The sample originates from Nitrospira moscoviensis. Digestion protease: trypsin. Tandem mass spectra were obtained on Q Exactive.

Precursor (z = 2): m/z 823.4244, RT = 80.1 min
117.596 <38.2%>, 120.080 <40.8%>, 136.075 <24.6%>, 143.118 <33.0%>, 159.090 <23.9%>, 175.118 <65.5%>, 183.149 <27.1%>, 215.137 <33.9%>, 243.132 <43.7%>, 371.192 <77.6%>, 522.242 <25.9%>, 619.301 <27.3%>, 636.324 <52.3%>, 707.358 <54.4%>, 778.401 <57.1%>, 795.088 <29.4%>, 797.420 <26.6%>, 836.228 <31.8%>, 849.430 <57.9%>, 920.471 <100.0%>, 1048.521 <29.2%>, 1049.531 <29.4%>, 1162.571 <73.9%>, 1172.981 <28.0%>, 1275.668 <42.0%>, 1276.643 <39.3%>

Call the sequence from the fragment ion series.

The precursor appears at m/z 823.4244 with charge 2+; its neutral mass is 1644.834 Da.

y ladder from the C-terminus, baseline water + proton = 19.018:
y1 175.118: +156.100 = R
y? 636.324: +461.206 = a stretch of undetermined residues
y? 707.358: +71.034 = A
y? 778.401: +71.043 = A
y? 849.430: +71.029 = A
y? 920.471: +71.041 = A
y? 1048.521: +128.050 = Q
y? 1162.571: +114.050 = N
y? 1275.668: +113.097 = L/I
Final y -> MH+: 370.17 = a stretch of undetermined residues

From a start of one proton (1.007), the b ions read from the N-terminal end:
b2 243.132: +242.125 = a gap consistent with E + L/I, or K + N
b3 371.192: +128.060 = Q
b? 797.420: +426.228 = a stretch of undetermined residues

These steps get as far as <gap 242.125>QLNQAAAA<gap 461.206>R, leaving the gaps open. L is written for L/I.

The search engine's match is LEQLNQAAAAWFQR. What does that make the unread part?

The gap of 242.125 is LE, calculated 242.127.
The gap of 461.206 is WFQ, calculated 461.206.
Calculated mass 1644.837 Da; observed 1644.834 Da.

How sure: very strong
Annotation:
ion	m/z
y1	175.12
y4	636.32
y5	707.36
y6	778.40
y7	849.43
y8	920.47
y9	1048.52
y10	1162.57
y11	1275.67
b2	243.13
b3	371.19
b7	797.42
y4-NH3	619.30
a2	215.14
imm(F)	120.08
imm(W)	159.09
y9 M+1	1049.53